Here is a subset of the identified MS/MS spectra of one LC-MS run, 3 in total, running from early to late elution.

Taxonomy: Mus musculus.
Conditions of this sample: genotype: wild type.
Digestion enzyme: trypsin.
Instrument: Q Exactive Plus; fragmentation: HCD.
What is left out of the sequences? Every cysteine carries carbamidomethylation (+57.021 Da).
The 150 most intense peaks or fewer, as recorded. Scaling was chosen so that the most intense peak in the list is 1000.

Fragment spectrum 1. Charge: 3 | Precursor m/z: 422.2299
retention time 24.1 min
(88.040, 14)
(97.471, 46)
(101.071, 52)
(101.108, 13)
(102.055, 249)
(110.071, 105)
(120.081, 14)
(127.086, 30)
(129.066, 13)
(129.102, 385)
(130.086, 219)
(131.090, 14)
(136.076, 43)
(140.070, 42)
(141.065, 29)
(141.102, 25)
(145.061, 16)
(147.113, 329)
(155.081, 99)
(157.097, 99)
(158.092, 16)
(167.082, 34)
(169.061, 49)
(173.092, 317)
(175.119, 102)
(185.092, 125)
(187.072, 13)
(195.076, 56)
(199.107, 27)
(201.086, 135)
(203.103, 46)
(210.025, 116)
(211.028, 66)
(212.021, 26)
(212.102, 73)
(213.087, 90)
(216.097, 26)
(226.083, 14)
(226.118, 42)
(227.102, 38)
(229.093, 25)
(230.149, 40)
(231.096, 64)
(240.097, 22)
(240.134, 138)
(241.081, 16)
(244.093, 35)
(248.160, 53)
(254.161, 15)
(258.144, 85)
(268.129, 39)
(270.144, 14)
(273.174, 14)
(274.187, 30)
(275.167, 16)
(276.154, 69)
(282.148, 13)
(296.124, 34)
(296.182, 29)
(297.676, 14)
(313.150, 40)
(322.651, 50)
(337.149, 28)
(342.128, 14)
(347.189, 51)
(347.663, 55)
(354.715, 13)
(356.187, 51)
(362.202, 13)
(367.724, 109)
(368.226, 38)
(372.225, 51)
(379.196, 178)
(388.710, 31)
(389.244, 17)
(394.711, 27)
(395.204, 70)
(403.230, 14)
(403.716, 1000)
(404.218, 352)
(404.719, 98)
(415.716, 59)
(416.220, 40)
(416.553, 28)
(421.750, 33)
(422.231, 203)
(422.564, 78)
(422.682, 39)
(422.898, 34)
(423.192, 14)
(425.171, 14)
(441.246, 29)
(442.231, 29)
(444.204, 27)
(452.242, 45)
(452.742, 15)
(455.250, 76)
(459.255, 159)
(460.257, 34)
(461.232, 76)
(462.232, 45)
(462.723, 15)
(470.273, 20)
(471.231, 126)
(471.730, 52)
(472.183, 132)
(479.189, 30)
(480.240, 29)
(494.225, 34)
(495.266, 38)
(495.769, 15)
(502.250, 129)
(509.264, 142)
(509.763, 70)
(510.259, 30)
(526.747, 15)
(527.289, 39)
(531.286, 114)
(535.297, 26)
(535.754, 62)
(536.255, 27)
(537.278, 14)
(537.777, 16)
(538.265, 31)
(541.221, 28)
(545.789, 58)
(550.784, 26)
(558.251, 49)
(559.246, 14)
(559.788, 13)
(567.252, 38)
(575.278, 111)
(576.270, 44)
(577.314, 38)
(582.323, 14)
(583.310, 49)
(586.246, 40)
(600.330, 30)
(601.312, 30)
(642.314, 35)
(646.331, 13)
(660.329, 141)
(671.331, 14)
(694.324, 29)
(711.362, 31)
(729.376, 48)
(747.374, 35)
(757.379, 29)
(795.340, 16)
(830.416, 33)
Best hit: RRPPSPDPNTK [90%]
Bond coverage: 6 of 10 | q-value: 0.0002 | Protein: Spectrin beta chain, non-erythrocytic 1 (Sptbn1, Q62261) | Measured neutral mass: 1263.668 Da
Ions assigned: 88.04: imm. D; 101.11: imm. K; 129.10: y(1)-H2O; 130.09: y(1)-NH3; 131.09: y(1)-NH3 isotope; 147.11: y(1); 173.09: y(3)-NH3 2+; 230.15: y(2)-H2O; 248.16: y(2); 254.16: b(4) 2+; 296.18: b(2)-NH3; 297.68: b(5) 2+; 313.15: int(PNT); 362.20: y(3); 379.20: int(PPSP); 394.71: b(7)-H2O 2+; 395.20: b(7)-NH3 2+; 403.72: b(7) 2+; 404.22: b(7) 2+ isotope; 404.72: b(7) 2+ 2nd isotope; 422.23: prec 3+; 422.56: prec 3+ isotope; 422.90: prec 3+ 2nd isotope; 441.25: y(4)-H2O; 442.23: y(4)-NH3; 452.24: b(8) 2+; 452.74: b(8) 2+ isotope; 459.26: y(4); 460.26: y(4) isotope; 494.23: int(PPSPD); 509.26: b(9) 2+; 509.76: b(9) 2+ isotope; 545.79: y(10)-H2O 2+; 550.78: b(10)-H2O 2+; 559.79: b(10) 2+; 577.31: b(5)-NH3; 671.33: y(6)

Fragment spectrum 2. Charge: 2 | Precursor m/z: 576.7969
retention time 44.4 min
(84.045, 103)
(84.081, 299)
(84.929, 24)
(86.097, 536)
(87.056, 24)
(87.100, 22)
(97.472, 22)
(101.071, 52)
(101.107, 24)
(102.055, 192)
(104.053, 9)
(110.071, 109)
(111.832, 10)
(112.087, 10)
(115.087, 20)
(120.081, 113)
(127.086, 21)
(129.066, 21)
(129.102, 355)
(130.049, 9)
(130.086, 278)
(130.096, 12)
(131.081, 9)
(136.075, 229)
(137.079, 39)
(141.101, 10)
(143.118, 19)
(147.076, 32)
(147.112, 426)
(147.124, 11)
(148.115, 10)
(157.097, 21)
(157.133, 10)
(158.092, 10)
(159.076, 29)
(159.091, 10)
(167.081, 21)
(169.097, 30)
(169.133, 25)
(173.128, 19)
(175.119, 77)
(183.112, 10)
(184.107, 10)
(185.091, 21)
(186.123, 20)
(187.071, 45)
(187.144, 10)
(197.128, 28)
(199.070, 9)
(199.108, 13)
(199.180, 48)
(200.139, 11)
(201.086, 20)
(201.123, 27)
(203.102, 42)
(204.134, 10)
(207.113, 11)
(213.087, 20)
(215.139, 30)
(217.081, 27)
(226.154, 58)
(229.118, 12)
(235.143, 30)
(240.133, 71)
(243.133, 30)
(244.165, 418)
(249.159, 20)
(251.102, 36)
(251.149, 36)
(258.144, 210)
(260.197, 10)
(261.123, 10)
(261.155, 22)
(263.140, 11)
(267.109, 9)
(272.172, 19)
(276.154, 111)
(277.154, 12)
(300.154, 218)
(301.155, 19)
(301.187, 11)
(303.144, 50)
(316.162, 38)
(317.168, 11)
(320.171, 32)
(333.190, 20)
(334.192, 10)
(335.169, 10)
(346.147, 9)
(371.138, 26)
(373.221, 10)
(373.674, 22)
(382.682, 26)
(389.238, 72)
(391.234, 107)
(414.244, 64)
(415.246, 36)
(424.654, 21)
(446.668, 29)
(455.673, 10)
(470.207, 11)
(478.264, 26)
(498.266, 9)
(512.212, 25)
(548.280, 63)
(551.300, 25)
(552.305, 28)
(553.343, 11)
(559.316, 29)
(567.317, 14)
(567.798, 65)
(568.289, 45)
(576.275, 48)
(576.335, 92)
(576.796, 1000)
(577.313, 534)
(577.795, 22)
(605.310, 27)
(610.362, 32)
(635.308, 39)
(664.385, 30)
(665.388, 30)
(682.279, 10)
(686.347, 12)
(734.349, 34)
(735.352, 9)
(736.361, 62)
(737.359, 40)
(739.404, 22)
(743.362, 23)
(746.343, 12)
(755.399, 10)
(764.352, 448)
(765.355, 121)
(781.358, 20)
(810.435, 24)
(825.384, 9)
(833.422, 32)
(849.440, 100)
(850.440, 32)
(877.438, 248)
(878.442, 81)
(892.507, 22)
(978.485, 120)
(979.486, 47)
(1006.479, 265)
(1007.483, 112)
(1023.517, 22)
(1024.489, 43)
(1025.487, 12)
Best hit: YRVESELEK [99%]
Bond coverage: 7 of 8 | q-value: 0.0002 | Protein: IQ motif and SEC7 domain-containing protein 2 (Iqsec2, Q5DU25) | Measured neutral mass: 1151.579 Da
Ions assigned: 84.05: imm. E-H2O; 84.08: imm. K-NH3; 86.10: imm. L/I; 87.10: imm. L/I isotope; 101.11: imm. K; 102.06: imm. E; 112.09: imm. R-NH3; 129.10: y(1)-H2O; 130.09: y(1)-NH3; 136.08: imm. Y; 137.08: imm. Y isotope; 147.11: y(1); 148.12: y(1) isotope; 199.07: int(ES-H2O); 201.12: int(VE-CO); 215.14: int(EL-CO); 217.08: int(ES); 229.12: int(VE); 243.13: int(EL); 258.14: y(2)-H2O; 276.15: y(2); 303.14: b(2)-NH3; 320.17: b(2); 373.67: b(6)-H2O 2+; 382.68: b(6) 2+; 389.24: y(3); 548.28: b(4); 576.80: prec 2+; 605.31: y(5); 635.31: b(5); 734.35: y(6); 735.35: y(6) isotope; 736.36: a(6); 737.36: a(6) isotope; 746.34: b(6)-H2O; 764.35: b(6); 765.36: b(6) isotope; 833.42: y(7); 849.44: a(7); 850.44: a(7) isotope; 877.44: b(7); 878.44: b(7) isotope; 978.49: a(8); 979.49: a(8) isotope; 1006.48: b(8); 1007.48: b(8) isotope

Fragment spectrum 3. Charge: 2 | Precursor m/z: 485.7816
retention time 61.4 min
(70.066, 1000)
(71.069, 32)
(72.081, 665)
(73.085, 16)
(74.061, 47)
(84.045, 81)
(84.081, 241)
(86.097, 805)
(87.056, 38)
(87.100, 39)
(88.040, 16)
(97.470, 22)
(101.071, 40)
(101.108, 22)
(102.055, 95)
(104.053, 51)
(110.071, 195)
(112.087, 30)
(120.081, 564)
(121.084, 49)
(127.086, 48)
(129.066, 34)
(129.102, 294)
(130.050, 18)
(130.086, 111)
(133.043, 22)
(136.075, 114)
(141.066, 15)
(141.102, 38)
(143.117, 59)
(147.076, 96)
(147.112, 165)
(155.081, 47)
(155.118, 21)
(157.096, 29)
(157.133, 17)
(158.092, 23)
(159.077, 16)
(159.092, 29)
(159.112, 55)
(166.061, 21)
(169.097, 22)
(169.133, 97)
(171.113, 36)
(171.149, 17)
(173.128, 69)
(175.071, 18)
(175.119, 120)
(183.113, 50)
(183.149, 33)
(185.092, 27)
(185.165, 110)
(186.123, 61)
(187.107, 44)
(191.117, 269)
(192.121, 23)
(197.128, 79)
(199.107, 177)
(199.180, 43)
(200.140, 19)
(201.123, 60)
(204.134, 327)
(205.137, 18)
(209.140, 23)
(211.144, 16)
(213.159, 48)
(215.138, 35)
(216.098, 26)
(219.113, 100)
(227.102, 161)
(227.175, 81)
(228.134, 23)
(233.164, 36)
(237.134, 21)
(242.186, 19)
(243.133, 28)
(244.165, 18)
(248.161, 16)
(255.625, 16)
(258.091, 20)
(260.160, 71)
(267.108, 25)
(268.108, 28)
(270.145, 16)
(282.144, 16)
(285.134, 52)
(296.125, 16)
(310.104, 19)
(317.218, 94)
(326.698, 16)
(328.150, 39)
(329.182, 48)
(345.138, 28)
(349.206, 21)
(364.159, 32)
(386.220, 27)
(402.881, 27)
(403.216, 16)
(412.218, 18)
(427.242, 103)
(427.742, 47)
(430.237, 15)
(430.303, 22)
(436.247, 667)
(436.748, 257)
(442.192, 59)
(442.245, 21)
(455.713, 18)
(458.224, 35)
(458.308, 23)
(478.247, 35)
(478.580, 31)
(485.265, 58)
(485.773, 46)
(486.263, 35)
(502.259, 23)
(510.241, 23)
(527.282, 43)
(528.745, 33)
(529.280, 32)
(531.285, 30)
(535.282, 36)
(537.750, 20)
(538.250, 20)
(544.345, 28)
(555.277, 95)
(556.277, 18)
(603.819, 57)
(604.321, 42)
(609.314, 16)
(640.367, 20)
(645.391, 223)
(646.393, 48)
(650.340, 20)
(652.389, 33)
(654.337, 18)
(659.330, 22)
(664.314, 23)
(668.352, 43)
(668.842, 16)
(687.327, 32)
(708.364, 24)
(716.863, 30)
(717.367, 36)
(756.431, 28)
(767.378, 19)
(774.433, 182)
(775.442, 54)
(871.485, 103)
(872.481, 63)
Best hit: VPETNILGK [99%]
Bond coverage: 8 of 8 | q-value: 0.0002 | Protein: Short/branched chain specific acyl-CoA dehydrogenase, mitochondrial (Acadsb, Q9DBL1) | Measured neutral mass: 969.549 Da
Ions assigned: 70.07: imm. P; 71.07: imm. P isotope; 72.08: imm. V; 73.09: imm. V isotope; 74.06: imm. T; 84.05: imm. E-H2O; 84.08: imm. K-NH3; 86.10: imm. L/I; 87.06: imm. N; 87.10: imm. L/I isotope; 101.11: imm. K; 102.06: imm. E; 129.10: y(1)-H2O; 130.09: y(1)-NH3; 143.12: int(LG-CO); 147.11: y(1); 169.13: a(2); 171.11: int(LG); 186.12: y(2)-H2O; 187.11: y(2)-NH3; 197.13: b(2); 199.11: int(PE-CO); 199.18: int(IL-CO); 200.14: int(NI-CO); 204.13: y(2); 205.14: y(2) isotope; 216.10: int(TN); 227.10: int(PE); 227.18: int(IL); 228.13: int(NI); 317.22: y(3); 328.15: int(PET); 329.18: int(TNI); 345.14: int(ETN); 427.24: y(8)-H2O 2+; 427.74: y(8)-H2O 2+ isotope; 430.30: y(4); 436.25: y(8) 2+; 436.75: y(8) 2+ isotope; 442.19: int(PETN); 458.22: int(ETNI); 544.35: y(5); 555.28: int(PETNI); 556.28: int(PETNI) isotope; 645.39: y(6); 646.39: y(6) isotope; 756.43: y(7)-H2O; 774.43: y(7); 775.44: y(7) isotope; 871.49: y(8); 872.48: y(8) isotope